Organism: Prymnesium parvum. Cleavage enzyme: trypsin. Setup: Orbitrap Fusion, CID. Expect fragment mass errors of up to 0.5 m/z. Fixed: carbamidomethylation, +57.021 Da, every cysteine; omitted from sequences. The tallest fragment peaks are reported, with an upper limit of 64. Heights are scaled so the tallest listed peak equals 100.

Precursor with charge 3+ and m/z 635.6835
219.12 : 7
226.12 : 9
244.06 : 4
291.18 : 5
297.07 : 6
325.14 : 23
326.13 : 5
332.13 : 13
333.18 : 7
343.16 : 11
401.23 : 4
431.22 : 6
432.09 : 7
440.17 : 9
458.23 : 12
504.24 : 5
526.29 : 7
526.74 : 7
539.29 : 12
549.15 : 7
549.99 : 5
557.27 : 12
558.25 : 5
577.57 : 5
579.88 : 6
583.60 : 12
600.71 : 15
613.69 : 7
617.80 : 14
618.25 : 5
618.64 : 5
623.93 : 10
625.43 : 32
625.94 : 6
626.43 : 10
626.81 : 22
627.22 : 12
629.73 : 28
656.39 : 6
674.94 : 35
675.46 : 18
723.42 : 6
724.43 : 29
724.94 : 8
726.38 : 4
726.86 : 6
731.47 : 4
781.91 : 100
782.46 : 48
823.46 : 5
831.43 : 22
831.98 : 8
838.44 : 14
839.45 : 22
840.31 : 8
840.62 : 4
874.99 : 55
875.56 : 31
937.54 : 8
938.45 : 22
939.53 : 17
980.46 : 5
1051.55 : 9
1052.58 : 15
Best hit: GVSVDVVPVITDHEIVAR - probable
PTMs: none
Molecular formula: C84H141N23O27
Precursor mass error: -4.2 ppm
Bonds covered: 6 of 17
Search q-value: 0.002
Protein match: Sec16 Sec23-binding domain-containing protein (AB1Y20_015394, A0AB34K0E0)
Taxon: Prymnesium parvum
Precursor neutral mass: 1904.029 Da
Peak assignments: y_14^2 (781.91) | y_16^2 (874.99) | y_12^2 (674.94) | y_11^2 (625.43) | parent-H2O^3 (629.73) | b_4-H2O (325.14) | y_7 (839.45) | y_15^2 (831.43) | b_5 or y_4 (458.23) | b_6-H2O (539.29) | b_6 (557.27) | b_4 (343.16) | b_5-H2O (440.17) | b_3-H2O (226.12) | y_7 isotope (840.31) | b_7 (656.39) | b_6 isotope (558.25) | b_3 (244.06)